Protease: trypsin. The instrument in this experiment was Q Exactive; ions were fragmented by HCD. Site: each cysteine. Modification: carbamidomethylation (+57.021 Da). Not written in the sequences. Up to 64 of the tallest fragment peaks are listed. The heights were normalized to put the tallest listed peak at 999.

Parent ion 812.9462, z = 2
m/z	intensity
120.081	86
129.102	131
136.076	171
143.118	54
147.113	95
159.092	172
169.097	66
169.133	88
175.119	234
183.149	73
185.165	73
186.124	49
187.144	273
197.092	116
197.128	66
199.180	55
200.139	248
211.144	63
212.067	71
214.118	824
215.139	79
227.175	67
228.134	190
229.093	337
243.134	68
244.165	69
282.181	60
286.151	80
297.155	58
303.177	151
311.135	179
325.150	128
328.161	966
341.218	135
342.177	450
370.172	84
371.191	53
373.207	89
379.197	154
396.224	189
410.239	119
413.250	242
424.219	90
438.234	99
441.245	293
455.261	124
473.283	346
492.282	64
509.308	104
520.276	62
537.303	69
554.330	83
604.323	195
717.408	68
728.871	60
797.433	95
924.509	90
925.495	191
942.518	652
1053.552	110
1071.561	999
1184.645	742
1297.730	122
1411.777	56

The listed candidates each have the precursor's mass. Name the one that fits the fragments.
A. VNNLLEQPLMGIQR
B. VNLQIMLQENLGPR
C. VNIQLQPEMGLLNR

The peptide is VNNLLEQPLMGIQR (A). b and y ions matched: 14 for A, 4 for B and 5 for C.

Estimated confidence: very high
Peak assignments: [(175.12, "y1"), (183.15, "internal PL-CO"), (186.12, "a2"), (197.09, "b2-NH3"), (199.18, "internal LL-CO"), (200.14, "internal NL-CO"), (211.14, "internal PL"), (214.12, "b2"), (215.14, "internal LE-CO"), (227.18, "internal LL"), (228.13, "internal NL"), (229.09, "internal NN"), (243.13, "internal LE"), (286.15, "y2-NH3"), (303.18, "y2"), (311.14, "b3-NH3"), (328.16, "b3"), (341.22, "internal NLL"), (342.18, "internal NNL"), (371.19, "internal LEQ"), (413.25, "a4"), (424.22, "b4-NH3"), (441.25, "b4"), (455.26, "internal NNLL"), (473.28, "y4"), (537.30, "b5-NH3"), (554.33, "b5"), (604.32, "y5"), (717.41, "y6"), (797.43, "y7-NH3"), (925.50, "y8-NH3"), (942.52, "y8"), (1053.55, "y9-H2O"), (1071.56, "y9"), (1184.65, "y10"), (1297.73, "y11"), (1411.78, "y12")]